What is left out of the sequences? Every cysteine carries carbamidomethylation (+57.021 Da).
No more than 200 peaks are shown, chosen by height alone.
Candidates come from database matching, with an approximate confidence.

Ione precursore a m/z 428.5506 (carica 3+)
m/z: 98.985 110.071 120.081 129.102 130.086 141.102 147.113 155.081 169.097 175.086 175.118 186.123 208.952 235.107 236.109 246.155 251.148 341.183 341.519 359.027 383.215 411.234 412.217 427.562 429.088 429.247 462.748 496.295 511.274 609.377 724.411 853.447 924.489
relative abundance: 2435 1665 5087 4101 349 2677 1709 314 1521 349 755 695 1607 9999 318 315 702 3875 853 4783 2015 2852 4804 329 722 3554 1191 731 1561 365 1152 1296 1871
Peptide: DFPAEDLLHAR
Confidence: very high, 99%
Molecular formula: C57H86N16O18 | Calculated monoisotopic mass: 1282.6306 Da | Intensity explained: 57% | Protein's organism: Pseudomonas putida | Order not shown by the fragments: D1-F2
Fragment annotation:
235.11: a2+
120.08: imm(F)
341.18: y9+++
141.10: internal PA-CO
383.22: y3+
924.49: y8+
110.07: imm(H)
511.27: y9++
169.10: internal PA
853.45: y7+
462.75: y8++
724.41: y6+
341.52: y9+++ isotope
175.12: y1+
496.30: y4+
251.15: internal LH
609.38: y5+
236.11: a2+ isotope
246.16: y2+

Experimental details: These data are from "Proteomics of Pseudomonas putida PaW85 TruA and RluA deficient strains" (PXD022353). The sample under study is from Pseudomonas putida KT2440. Sample conditions: strain: PaW85 (KT2440 isogenic); material: whole cells; genotype: rluA deletion; medium: M9 glucose + casamino acids; time: mid-log phase. The proteins underwent trypsin digestion. Data acquired on LTQ Orbitrap XL.